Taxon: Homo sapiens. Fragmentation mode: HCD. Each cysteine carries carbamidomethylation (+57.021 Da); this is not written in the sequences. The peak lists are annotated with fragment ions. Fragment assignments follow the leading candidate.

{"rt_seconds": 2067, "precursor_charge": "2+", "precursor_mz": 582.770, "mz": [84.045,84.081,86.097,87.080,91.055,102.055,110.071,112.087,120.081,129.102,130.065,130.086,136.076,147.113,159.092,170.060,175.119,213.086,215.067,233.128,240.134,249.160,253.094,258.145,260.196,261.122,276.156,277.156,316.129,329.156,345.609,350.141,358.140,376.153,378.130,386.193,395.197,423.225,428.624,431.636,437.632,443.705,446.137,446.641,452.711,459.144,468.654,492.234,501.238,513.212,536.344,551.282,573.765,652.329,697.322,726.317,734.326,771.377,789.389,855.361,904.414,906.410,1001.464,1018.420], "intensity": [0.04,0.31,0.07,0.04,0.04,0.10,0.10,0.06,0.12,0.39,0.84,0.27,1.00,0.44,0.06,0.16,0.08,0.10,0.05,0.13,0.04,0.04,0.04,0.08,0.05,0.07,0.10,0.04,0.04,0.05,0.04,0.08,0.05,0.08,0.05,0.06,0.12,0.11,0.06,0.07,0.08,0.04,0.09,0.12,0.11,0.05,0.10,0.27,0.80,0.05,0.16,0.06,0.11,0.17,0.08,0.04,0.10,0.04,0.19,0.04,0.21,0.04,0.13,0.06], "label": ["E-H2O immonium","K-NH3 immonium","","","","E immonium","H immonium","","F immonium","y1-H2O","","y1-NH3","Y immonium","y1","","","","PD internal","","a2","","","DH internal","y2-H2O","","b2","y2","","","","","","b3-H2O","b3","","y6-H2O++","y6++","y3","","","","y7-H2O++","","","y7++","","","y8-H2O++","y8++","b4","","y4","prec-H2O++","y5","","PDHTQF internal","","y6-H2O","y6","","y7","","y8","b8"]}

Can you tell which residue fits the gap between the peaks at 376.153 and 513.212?
For a gap of 137.059, the match is histidine (H), with residue mass 137.059.

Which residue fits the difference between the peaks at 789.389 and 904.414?
The gap is 115.025, which matches aspartate (D), residue mass 115.027.

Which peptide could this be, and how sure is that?
YPDHTQFEK (prob. 99%)

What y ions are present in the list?
y1, y2, y3, y4, y5, y6, y7 and y8.

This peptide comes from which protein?
Thymocyte nuclear protein 1 (THYN1, Q9P016), residues 134 to 142.

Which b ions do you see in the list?
b2, b3, b4 and b8.

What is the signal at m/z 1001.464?
Peak m/z 1001.464 -> y8: the last 8 residues (PDHTQFEK), charge 1+.